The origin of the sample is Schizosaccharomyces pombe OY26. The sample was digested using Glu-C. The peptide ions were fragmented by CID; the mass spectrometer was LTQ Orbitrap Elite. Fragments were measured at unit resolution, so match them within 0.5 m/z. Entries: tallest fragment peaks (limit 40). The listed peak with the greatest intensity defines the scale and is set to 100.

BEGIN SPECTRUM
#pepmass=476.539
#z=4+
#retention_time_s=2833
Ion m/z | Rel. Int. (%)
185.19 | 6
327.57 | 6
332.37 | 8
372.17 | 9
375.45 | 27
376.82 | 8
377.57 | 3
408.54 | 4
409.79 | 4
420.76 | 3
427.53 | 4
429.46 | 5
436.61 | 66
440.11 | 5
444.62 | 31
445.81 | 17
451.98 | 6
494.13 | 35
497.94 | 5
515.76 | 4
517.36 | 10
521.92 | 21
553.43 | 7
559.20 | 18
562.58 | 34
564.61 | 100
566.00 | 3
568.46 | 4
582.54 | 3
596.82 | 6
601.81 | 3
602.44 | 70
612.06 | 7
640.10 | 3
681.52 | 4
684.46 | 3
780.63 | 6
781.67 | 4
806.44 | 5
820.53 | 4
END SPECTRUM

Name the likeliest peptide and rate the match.
VLKRALVHDGLARGIRE
Confidence: very strong, 99%

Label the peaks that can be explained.
185.19: a2; 375.45: y10(3+); 436.61: y8(2+); 494.13: y9(2+); 521.92: y14(3+); 562.58: y10(2+); 564.61: y15(3+); 568.46: b5; 612.06: y11(2+); 681.52: b6; 684.46: y6-17; 780.63: b7; 781.67: b7 13C